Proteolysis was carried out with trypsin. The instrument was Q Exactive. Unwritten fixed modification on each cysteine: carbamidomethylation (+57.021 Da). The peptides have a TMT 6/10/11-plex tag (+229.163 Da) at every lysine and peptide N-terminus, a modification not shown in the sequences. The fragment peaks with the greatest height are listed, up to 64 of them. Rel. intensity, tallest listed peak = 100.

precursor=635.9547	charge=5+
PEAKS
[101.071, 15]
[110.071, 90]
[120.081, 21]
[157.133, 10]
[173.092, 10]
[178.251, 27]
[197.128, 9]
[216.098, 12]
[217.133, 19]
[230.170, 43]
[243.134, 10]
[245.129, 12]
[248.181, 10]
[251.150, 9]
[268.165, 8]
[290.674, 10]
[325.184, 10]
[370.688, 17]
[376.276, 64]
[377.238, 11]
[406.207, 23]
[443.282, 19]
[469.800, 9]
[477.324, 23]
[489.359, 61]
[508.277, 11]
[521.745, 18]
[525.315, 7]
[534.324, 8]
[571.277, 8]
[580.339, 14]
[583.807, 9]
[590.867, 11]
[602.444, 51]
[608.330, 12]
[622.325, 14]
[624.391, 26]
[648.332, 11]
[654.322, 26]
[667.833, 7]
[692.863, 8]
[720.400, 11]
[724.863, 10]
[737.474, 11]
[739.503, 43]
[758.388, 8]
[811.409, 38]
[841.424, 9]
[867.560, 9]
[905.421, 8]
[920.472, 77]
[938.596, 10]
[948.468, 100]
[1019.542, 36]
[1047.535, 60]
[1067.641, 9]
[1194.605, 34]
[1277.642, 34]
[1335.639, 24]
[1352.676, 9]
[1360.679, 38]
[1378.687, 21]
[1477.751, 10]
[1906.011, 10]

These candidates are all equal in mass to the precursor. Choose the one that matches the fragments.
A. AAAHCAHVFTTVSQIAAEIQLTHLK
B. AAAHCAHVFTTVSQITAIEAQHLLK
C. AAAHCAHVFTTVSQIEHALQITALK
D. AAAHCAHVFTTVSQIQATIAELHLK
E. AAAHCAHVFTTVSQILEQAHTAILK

AAAHCAHVFTTVSQITAIEAQHLLK, candidate B. Ion types: b and y; matched: 12 for A, 20 for B, 12 for C, 13 for D and 13 for E.

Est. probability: 99%
Ions assigned:
m/z 101.071: imm. Q
m/z 110.071: imm. H
m/z 120.081: imm. F
m/z 173.092: int TA
m/z 216.098: int SQ
m/z 230.170: tag ion
m/z 243.134: int IE
m/z 251.150: int HL
m/z 290.674: b4^2+
m/z 370.688: b5^2+
m/z 376.276: y1
m/z 406.207: b6^2+
m/z 443.282: b3
m/z 469.800: y6^2+
m/z 489.359: y2
m/z 525.315: y7-18^2+
m/z 534.324: y7^2+
m/z 580.339: b4
m/z 590.867: y8^2+
m/z 602.444: y3
m/z 648.332: b10^2+
m/z 739.503: y4
m/z 811.409: b6
m/z 867.560: y5
m/z 920.472: a7
m/z 938.596: y6
m/z 948.468: b7
m/z 1019.542: a8
m/z 1047.535: b8
m/z 1067.641: y7
m/z 1194.605: b9
m/z 1277.642: b10-18
m/z 1378.687: b11-18
m/z 1477.751: b12-18